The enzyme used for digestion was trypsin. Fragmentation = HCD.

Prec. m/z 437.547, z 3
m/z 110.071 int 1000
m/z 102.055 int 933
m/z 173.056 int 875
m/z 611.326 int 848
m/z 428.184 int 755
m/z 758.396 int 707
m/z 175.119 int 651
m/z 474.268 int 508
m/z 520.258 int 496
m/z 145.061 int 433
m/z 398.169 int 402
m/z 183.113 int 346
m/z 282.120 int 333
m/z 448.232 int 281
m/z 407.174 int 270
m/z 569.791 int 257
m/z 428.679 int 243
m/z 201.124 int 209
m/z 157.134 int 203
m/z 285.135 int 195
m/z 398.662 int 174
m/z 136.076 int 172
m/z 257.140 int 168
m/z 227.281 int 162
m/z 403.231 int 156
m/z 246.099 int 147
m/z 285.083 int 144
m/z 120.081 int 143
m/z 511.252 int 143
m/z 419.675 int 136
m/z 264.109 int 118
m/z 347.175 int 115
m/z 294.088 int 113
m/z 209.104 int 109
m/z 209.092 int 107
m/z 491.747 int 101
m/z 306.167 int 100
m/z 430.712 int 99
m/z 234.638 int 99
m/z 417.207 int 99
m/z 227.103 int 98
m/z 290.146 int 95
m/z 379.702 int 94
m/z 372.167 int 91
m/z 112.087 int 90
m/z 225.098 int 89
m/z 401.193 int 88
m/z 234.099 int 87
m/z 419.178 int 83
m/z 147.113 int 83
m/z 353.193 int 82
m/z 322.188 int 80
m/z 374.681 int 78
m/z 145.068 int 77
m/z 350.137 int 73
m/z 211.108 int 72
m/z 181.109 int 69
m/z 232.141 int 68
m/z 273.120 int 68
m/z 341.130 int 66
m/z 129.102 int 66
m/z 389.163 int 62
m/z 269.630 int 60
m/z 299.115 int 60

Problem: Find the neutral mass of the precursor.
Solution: M = (m/z − 1.00728) × 3 = 1309.619 Da.

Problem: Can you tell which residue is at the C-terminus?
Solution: Arginine [R].

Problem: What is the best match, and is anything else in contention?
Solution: (carb)-EVGSHFHALDR
ID confidence: fairly high

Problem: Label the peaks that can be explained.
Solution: immonium E 102.055, immonium H 110.071, immonium R-NH3 112.087, immonium F 120.081, a(1) 145.061, b(1) 173.056, y(1) 175.119, internal HA-CO 181.109, internal HA 209.104, internal SH 225.098, internal HF-CO 257.140, internal GSH-H2O 264.109, y(2)-NH3 273.120, internal GSH 282.120, internal HF 285.135, y(2) 290.146, y(5)(2+) 306.167, internal HAL 322.188, y(9)(3+) 347.175, internal SHF 372.167, y(6)(2+) 379.702, b(4)-H2O 398.169, y(3) 403.231, y(7)(2+) 448.232, y(4) 474.268, y(8)(2+) 491.747, b(9)(2+) 511.252, y(9)(2+) 520.258, y(10)(2+) 569.791, y(5) 611.326, y(6) 758.396